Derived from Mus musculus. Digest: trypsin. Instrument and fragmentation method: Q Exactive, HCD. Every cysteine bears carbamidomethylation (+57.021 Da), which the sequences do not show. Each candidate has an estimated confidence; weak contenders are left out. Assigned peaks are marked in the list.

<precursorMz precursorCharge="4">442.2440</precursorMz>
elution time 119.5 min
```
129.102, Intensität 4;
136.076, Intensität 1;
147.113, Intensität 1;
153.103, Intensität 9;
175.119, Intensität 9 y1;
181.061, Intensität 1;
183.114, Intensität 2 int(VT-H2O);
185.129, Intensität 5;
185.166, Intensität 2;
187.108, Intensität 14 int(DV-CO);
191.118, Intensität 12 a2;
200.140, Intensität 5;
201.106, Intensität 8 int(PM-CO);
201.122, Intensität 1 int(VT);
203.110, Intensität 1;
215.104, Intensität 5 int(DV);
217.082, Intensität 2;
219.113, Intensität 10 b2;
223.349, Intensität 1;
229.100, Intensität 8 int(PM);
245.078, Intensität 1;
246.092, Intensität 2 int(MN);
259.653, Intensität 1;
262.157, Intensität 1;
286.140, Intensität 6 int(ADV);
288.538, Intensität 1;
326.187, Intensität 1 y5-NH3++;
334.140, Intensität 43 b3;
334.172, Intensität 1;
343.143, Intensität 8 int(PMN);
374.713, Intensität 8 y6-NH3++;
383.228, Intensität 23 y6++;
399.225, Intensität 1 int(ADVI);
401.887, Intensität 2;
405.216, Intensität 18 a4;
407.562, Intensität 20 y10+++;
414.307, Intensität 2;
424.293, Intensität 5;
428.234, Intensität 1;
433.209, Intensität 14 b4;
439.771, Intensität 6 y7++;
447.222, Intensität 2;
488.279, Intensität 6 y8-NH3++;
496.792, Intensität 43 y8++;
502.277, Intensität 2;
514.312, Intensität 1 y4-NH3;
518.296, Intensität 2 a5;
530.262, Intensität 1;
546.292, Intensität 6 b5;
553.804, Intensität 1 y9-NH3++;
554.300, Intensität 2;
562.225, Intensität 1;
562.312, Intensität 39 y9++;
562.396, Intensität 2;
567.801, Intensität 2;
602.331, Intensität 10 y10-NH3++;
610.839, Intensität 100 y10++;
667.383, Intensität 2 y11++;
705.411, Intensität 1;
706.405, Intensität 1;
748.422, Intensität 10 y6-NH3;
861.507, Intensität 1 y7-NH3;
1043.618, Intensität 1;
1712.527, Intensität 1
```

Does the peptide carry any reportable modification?
The answer is no.

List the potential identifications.
1. FADVIPMNLPHRVTR - 99%

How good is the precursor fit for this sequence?
The calculated m/z equals 442.2437; accordingly, the error equals +0.7 ppm.